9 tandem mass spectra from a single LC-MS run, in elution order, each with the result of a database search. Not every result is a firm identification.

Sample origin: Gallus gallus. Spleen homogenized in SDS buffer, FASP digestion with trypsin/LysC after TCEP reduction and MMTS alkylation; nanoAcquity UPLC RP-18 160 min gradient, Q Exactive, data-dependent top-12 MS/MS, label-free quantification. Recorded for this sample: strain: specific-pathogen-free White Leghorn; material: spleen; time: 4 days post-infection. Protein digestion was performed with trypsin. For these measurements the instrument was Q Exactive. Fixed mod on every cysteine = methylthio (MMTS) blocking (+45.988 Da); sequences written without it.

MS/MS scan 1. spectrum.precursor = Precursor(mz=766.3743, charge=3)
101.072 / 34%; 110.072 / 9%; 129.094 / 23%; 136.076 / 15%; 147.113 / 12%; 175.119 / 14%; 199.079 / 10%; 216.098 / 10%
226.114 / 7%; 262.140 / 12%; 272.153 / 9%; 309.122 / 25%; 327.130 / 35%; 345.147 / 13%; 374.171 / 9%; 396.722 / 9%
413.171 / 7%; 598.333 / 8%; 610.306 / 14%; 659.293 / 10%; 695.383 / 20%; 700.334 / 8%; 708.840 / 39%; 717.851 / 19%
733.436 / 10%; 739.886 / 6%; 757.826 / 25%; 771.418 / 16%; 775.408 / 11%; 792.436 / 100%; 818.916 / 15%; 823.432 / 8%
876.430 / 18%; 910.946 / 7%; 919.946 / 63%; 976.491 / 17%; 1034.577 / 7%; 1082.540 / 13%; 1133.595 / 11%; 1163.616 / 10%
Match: ESQISDSASEVENKPPPSAPAR via the M+1 peak (confidence 0.99)
Peak assignments:
| m/z | ion |
|---|---|
| 101.072 | imm Q |
| 175.119 | y1+ |
| 216.098 | internal-SQ |
| 327.130 | b3-H2O+ |
| 396.722 | y8++ |
| 598.333 | y6+ |
| 695.383 | y7+ |
| 739.886 | y14++ |
| 775.408 | y15++ |
| 792.436 | y8+ |
| 818.916 | y16++ |
| 876.430 | y17++ |
| 910.946 | y18-H2O++ |
| 919.946 | y18++ |
| 976.491 | y19++ |
| 1034.577 | y10+ |
| 1163.616 | y11+ |

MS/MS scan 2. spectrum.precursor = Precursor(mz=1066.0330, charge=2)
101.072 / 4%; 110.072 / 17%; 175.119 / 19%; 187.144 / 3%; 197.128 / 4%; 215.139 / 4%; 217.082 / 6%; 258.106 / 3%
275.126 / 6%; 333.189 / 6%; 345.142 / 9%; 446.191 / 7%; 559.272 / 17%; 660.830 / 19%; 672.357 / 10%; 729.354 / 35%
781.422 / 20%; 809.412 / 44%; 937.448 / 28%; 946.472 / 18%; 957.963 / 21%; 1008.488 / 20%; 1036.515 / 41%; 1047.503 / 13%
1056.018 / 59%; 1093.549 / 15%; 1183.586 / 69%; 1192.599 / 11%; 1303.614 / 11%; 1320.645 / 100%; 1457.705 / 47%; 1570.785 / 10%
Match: ITSEQLHHFVQNNFTSAR via the M+2 peak (confidence 0.99)
Peak assignments:
| m/z | ion |
|---|---|
| 101.072 | imm Q |
| 110.072 | imm H |
| 175.119 | y1+ |
| 187.144 | a2+ |
| 197.128 | b2-H2O+ |
| 215.139 | b2+ |
| 217.082 | internal-SE |
| 258.106 | internal-EQ |
| 275.126 | internal-HH |
| 333.189 | y3+ |
| 345.142 | internal-SEQ |
| 446.191 | internal-TSEQ |
| 559.272 | b5+ |
| 672.357 | b6+ |
| 729.354 | y12++ |
| 781.422 | a7+ |
| 809.412 | b7+ |
| 937.448 | y8+ |
| 946.472 | b8+ |
| 957.963 | y16++ |
| 1008.488 | y17++ |
| 1036.515 | y9+ |
| 1056.018 | prec-H2O++ |
| 1093.549 | b9+ |
| 1183.586 | y10+ |
| 1192.599 | b10+ |
| 1303.614 | y11-NH3+ |
| 1457.705 | y12+ |
| 1570.785 | y13+ |

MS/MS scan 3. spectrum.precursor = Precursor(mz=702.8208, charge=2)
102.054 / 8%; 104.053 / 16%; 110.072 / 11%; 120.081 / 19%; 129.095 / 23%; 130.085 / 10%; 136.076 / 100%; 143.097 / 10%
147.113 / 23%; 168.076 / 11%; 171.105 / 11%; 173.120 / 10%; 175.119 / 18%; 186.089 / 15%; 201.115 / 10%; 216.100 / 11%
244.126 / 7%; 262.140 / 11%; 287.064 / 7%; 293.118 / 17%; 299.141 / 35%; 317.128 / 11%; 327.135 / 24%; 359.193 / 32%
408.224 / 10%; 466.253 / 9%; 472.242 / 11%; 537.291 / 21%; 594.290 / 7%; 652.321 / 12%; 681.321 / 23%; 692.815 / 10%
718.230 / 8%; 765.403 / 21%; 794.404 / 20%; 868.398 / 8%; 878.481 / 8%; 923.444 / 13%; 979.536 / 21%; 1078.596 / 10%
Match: QGMYELSADNFK via the M+2 peak (confidence 0.99)
Peak assignments:
| m/z | ion |
|---|---|
| 102.054 | imm E |
| 104.053 | imm M |
| 120.081 | imm F |
| 130.085 | y1-NH3+ |
| 136.076 | imm Y |
| 147.113 | y1+ |
| 168.076 | b2-H2O+ |
| 186.089 | b2+ |
| 317.128 | b3+ |
| 408.224 | y3+ |
| 594.290 | y5+ |
| 681.321 | y6+ |
| 692.815 | prec-H2O++ |
| 794.404 | y7+ |
| 923.444 | y8+ |

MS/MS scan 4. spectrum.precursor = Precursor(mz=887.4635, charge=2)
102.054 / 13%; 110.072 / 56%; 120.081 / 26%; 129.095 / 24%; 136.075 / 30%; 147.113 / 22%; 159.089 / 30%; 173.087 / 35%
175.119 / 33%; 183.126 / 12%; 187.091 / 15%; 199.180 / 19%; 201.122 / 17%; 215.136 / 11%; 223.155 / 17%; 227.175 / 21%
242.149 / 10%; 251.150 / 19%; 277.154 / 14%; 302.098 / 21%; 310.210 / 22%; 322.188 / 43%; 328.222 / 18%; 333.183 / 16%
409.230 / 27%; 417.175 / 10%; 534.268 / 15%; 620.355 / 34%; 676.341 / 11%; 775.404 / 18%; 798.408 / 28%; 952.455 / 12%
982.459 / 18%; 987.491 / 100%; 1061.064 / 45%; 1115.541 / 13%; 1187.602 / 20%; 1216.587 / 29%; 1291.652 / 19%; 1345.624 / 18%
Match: LLTVETQPDVAAPDFR via the M+2 peak (confidence 0.99)
Peak assignments:
| m/z | ion |
|---|---|
| 102.054 | imm E |
| 120.081 | imm F |
| 175.119 | y1+ |
| 199.180 | a2+ |
| 201.122 | internal-TV |
| 227.175 | b2+ |
| 242.149 | internal-VAA |
| 310.210 | b3-H2O+ |
| 322.188 | y2+ |
| 328.222 | b3+ |
| 534.268 | y4+ |
| 676.341 | y6+ |
| 775.404 | y7+ |
| 987.491 | y9+ |
| 1115.541 | y10+ |
| 1216.587 | y11+ |
| 1345.624 | y12+ |

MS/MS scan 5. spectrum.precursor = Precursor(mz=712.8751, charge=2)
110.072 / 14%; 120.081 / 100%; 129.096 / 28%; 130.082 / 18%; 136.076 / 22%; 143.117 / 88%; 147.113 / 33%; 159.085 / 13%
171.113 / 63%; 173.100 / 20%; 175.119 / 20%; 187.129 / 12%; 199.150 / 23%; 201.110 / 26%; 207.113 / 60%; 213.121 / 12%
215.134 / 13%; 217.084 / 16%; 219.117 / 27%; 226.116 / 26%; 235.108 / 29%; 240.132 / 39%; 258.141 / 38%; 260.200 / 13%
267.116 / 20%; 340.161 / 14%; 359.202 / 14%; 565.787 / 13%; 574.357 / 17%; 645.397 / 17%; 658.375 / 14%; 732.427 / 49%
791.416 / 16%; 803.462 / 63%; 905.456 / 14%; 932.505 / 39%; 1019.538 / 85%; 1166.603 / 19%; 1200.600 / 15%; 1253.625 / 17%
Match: GLSFSEASASNLIK via the M+1 peak (confidence 0.99)
Peak assignments:
| m/z | ion |
|---|---|
| 120.081 | imm F |
| 143.117 | a2+ |
| 147.113 | y1+ |
| 171.113 | b2+ |
| 207.113 | internal-SF-CO |
| 235.108 | internal-SF |
| 240.132 | b3-H2O+ |
| 258.141 | b3+ |
| 260.200 | y2+ |
| 574.357 | y5+ |
| 645.397 | y6+ |
| 732.427 | y7+ |
| 803.462 | y8+ |
| 932.505 | y9+ |
| 1019.538 | y10+ |
| 1166.603 | y11+ |
| 1253.625 | y12+ |

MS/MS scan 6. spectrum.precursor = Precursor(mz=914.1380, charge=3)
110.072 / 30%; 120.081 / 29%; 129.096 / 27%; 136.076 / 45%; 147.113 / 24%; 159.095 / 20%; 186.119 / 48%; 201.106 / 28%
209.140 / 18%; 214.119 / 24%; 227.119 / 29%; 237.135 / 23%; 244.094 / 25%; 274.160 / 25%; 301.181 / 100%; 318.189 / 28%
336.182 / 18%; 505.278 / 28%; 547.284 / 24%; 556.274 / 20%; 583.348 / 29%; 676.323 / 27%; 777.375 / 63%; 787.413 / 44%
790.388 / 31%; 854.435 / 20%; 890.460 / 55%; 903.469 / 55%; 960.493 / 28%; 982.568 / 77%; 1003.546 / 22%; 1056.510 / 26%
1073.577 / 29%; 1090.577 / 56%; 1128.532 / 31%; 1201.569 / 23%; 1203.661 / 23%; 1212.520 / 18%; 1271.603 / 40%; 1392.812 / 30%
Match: RNDYQLIGIQDGYLSLLTESGEVR via the M+1 peak (confidence 0.90)
Peak assignments:
| m/z | ion |
|---|---|
| 136.076 | imm Y |
| 547.284 | y5+ |
| 676.323 | y6+ |
| 777.375 | y7+ |
| 790.388 | b6+ |
| 890.460 | y8+ |
| 903.469 | b7+ |
| 960.493 | b8+ |
| 1003.546 | y9+ |
| 1073.577 | b9+ |
| 1090.577 | y10+ |
| 1203.661 | y11+ |

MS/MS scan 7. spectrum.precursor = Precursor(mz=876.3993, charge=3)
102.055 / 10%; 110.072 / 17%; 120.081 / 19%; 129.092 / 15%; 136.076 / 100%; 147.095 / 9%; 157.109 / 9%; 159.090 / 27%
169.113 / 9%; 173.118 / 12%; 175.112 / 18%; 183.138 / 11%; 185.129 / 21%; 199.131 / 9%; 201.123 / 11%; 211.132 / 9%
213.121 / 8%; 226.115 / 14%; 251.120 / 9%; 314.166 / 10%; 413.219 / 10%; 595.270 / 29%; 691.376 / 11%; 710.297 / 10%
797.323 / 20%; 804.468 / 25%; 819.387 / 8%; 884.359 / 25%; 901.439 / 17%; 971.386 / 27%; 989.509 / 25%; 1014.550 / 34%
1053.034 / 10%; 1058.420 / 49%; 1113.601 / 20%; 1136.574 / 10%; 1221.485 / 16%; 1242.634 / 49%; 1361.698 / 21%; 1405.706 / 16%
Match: VTFSSLHELVEYYSSSSDGLCTR via the M+1 peak (confidence 0.99)
Peak assignments:
| m/z | ion |
|---|---|
| 102.055 | imm E |
| 110.072 | imm H |
| 120.081 | imm F |
| 136.076 | imm Y |
| 157.109 | y1-H2O+ |
| 201.123 | b2+ |
| 595.270 | y5+ |
| 710.297 | y6+ |
| 797.323 | y7+ |
| 819.387 | b14-H2O++ |
| 884.359 | y8+ |
| 901.439 | b8+ |
| 971.386 | y9+ |
| 1058.420 | y10+ |
| 1113.601 | b10+ |
| 1221.485 | y11+ |
| 1242.634 | b11+ |
| 1405.706 | b12+ |

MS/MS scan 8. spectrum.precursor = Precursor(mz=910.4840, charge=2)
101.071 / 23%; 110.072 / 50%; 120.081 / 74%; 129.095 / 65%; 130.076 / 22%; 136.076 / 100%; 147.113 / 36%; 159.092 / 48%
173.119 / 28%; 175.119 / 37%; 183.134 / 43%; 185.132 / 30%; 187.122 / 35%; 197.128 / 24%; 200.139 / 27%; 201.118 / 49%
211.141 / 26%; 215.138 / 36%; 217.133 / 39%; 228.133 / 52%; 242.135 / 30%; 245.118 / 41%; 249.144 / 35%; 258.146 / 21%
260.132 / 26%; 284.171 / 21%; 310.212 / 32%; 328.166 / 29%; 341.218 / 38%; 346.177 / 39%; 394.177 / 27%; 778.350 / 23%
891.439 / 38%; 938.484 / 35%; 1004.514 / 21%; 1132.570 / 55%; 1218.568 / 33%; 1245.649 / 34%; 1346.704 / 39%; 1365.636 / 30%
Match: LNPFTLGAIIAMYEHK via the M+2 peak (confidence 0.99)
Peak assignments:
| m/z | ion |
|---|---|
| 110.072 | imm H |
| 120.081 | imm F |
| 136.076 | imm Y |
| 147.113 | y1+ |
| 200.139 | a2+ |
| 228.133 | b2+ |
| 284.171 | y2+ |
| 778.350 | y6+ |
| 891.439 | y7+ |
| 1004.514 | y8+ |
| 1132.570 | y10+ |
| 1245.649 | y11+ |
| 1346.704 | y12+ |

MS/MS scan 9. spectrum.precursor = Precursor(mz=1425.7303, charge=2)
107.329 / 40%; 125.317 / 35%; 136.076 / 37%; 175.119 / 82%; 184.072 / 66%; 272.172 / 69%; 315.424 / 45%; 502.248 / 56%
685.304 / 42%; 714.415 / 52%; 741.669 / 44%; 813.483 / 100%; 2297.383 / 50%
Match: VVSTDVMQNGDWTYQVLVVLETVPR via the M+2 peak (confidence 0.30); else VVSTDVMQN(+0.98)GDWTYQVLVVLETVPR via the M+1 peak (confidence 0.25); else anything else (confidence 0.45)
The extra dalton could be deamidation or an isotope peak.
Peak assignments for the leading candidate:
| m/z | ion |
|---|---|
| 136.076 | imm Y |
| 175.119 | y1+ |
| 272.172 | y2+ |
| 502.248 | b5+ |
| 714.415 | y6+ |
| 813.483 | y7+ |